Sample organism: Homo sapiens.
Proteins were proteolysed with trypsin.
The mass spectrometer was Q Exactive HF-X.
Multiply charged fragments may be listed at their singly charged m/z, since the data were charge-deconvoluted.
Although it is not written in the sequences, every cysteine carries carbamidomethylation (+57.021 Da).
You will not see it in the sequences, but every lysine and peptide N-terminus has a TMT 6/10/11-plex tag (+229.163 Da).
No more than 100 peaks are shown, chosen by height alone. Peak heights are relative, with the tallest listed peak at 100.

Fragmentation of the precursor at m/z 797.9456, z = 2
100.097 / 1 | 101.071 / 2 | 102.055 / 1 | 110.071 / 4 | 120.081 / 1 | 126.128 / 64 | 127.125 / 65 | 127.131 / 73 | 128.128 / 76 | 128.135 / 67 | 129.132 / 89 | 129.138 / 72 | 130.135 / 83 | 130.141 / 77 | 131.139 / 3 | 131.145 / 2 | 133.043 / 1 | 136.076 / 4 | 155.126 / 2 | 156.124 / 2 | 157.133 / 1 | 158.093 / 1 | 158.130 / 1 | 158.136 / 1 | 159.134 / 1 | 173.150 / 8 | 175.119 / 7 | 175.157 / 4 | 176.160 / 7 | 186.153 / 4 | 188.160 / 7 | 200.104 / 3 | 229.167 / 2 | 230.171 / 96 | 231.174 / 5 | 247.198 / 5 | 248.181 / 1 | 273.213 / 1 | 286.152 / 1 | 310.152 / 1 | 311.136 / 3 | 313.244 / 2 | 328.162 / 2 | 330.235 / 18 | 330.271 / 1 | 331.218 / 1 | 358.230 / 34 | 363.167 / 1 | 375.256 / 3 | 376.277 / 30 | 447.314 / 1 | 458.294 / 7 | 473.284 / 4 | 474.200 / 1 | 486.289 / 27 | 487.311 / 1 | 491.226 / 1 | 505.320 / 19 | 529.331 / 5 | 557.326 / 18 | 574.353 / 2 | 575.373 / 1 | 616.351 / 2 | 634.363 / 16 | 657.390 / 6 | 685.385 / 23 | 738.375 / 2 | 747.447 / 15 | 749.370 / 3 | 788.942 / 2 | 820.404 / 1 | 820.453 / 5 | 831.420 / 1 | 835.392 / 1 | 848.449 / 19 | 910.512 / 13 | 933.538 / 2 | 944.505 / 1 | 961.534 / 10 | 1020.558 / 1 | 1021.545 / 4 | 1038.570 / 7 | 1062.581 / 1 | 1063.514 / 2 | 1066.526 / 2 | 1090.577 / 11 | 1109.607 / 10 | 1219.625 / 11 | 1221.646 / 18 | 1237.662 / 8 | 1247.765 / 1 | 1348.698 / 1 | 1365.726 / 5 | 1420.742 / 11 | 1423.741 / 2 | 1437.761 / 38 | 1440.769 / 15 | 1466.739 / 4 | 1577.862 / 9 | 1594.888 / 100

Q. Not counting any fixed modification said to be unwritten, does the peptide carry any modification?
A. The answer is no.

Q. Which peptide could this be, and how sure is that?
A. QQAQYLEEK
Estimated probability: 99%
Lower-ranked matches: none

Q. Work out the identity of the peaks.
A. imm Q (101.071), imm E (102.055), reporter (126.128), reporter (127.125), reporter (127.131), reporter (128.128), reporter (128.135), reporter (129.132), reporter (129.138), reporter (130.135), reporter (130.141), reporter (131.139), reporter (131.145), imm Y (136.076), int QA (200.104), tag ion (230.171), tag ion iso1 (231.174), int QAQ (328.162), a1 (330.235), b1 (358.230), int AQY (363.167), y1 (376.277), a2 (458.294), b2 (486.289), y2-H2O (487.311), int QAQY (491.226), y2 (505.320), a3 (529.331), b3 (557.326), y3-H2O (616.351), y3 (634.363), a4 (657.390), b4 (685.385), y4 (747.447), precursor-H2O^2 (788.942), a5 (820.453), b5-NH3 (831.420), b5 (848.449), y5 (910.512), a6 (933.538), b6-NH3 (944.505), b6 (961.534), y6-H2O (1020.558), y6-NH3 (1021.545), y6 (1038.570), a7 (1062.581), b7 (1090.577), y7 (1109.607), b8 (1219.625), y8 (1237.662), precursor (1594.888)

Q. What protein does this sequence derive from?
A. A-kinase anchor protein 13 (AKAP13, Q12802), residues 2590 to 2598.

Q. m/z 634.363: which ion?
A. The ion at m/z 634.363 is y3, corresponding to the last 3 residues (EEK), charge 1+.

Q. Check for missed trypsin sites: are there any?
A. The peptide contains none.